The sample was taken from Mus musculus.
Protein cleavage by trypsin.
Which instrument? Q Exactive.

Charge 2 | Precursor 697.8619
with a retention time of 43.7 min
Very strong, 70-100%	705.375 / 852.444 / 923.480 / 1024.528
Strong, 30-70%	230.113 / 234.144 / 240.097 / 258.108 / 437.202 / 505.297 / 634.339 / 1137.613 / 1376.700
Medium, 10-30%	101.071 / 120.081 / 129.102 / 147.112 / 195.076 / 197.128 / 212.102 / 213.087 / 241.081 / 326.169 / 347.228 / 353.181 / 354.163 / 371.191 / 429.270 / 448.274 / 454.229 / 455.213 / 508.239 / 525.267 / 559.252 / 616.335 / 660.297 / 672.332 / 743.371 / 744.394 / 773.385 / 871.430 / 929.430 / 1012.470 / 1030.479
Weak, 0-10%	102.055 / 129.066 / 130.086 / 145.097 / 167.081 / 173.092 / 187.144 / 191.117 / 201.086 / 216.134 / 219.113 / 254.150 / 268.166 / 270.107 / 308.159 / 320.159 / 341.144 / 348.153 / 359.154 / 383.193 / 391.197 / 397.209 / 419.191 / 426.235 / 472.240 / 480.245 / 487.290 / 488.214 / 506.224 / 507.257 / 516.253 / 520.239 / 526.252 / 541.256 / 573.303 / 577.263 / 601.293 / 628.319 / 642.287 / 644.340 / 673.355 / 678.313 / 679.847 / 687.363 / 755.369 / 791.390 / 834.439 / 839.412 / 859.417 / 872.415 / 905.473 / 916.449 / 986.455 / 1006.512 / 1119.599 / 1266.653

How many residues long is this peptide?
A total of 13 residues.

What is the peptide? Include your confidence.
QEITAFAEGTISK (confidence 99%)

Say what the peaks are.
101.071 -> a1, 102.055 -> Imm-E, 120.081 -> Imm-F, 129.102 -> y1-H2O, 130.086 -> y1-NH3, 145.097 -> int(TA-CO), 147.112 -> y1, 173.092 -> int(TA), 191.117 -> int(AF-CO), 201.086 -> int(AE), 216.134 -> y2-H2O, 219.113 -> int(AF), 230.113 -> a2, 234.144 -> y2, 240.097 -> b2-H2O, 241.081 -> b2-NH3, 258.108 -> b2, 320.159 -> int(TAF), 347.228 -> y3, 348.153 -> int(FAE), 353.181 -> b3-H2O, 354.163 -> b3-NH3, 359.154 -> int(AEGT), 371.191 -> b3, 391.197 -> int(TAFA), 419.191 -> int(AFAE), 448.274 -> y4, 454.229 -> b4-H2O, 455.213 -> b4-NH3, 472.240 -> b4, 487.290 -> y5-H2O, 505.297 -> y5, 525.267 -> b5-H2O, 526.252 -> b5-NH3, 634.339 -> y6, 672.332 -> b6-H2O, 687.363 -> y7-H2O, 705.375 -> y7, 743.371 -> b7-H2O, 834.439 -> y8-H2O, 852.444 -> y8, 872.415 -> b8-H2O, 905.473 -> y9-H2O, 923.480 -> y9, 929.430 -> b9-H2O, 1006.512 -> y10-H2O, 1024.528 -> y10, 1030.479 -> b10-H2O, 1119.599 -> y11-H2O, 1137.613 -> y11, 1266.653 -> y12